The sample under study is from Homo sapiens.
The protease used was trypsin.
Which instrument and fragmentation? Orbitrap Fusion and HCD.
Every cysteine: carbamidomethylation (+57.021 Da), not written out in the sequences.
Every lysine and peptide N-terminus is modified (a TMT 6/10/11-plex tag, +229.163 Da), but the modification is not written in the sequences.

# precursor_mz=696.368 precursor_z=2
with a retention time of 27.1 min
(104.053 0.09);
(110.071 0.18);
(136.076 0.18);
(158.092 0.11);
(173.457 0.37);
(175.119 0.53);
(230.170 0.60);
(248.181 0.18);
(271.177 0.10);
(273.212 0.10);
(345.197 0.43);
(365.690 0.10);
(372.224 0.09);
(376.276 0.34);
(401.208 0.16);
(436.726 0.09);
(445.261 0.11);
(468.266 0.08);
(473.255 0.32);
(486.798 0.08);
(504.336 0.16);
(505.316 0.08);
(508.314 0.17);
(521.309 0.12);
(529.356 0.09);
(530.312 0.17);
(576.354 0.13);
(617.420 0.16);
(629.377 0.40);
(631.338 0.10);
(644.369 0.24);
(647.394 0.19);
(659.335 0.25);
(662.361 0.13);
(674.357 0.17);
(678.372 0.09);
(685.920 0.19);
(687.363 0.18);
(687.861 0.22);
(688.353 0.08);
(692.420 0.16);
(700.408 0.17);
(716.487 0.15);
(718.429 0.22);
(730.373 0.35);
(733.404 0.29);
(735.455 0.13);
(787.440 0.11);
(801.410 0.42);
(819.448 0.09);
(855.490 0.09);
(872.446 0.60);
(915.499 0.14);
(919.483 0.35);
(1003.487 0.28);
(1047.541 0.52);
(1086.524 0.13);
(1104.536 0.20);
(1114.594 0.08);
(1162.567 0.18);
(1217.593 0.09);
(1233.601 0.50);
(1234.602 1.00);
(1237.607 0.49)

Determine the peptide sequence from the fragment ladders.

At charge 2+, a precursor m/z of 696.368 gives a neutral mass of 1390.721 Da.

Stepping through the y ions from the C-terminus, beginning from water plus a proton (19.018):
y1 175.119: +156.101 = R
y? 662.361: +487.242 = a stretch that the mass alone does not identify
y? 733.404: +71.043 = A
y? 919.483: +186.079 = W
y? 1047.541: +128.058 = Q
How far from the last y ion to MH+? 344.19 = D with the terminal +229.16

The b series goes from the N-terminus, and its starting value is a proton (1.007):
b1 345.197: +344.190 = D with the terminal +229.16
b2 473.255: +128.058 = Q
b3 659.335: +186.080 = W
b4 730.373: +71.038 = A
b5 801.410: +71.037 = A
b6 872.446: +71.036 = A
b7 1003.487: +131.041 = M
b8 1104.536: +101.049 = T
Remainder from the last b ion to MH+ minus water: 269.18 = a gap, perhaps L/I + R

b 1104.536 plus y 175.119 differs from the neutral mass plus two protons by 113.08 = L/I

Matched to DQWAAAMTLR, 1390.723 Da calc. Note that the steps do not separate L from I.

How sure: confident
Explained peaks:
175.119	y1+
662.361	y6+
733.404	y7+
919.483	y8+
1047.541	y9+
345.197	b1+
473.255	b2+
659.335	b3+
730.373	b4+
801.410	b5+
872.446	b6+
1003.487	b7+
1104.536	b8+
158.092	y1-NH3+
271.177	y2-NH3+
372.224	y3-NH3+
1086.524	b8-H2O+
445.261	a2+
631.338	a3+
687.363	prec-H2O++
687.861	prec-NH3++
104.053	imm. M
230.170	tag ion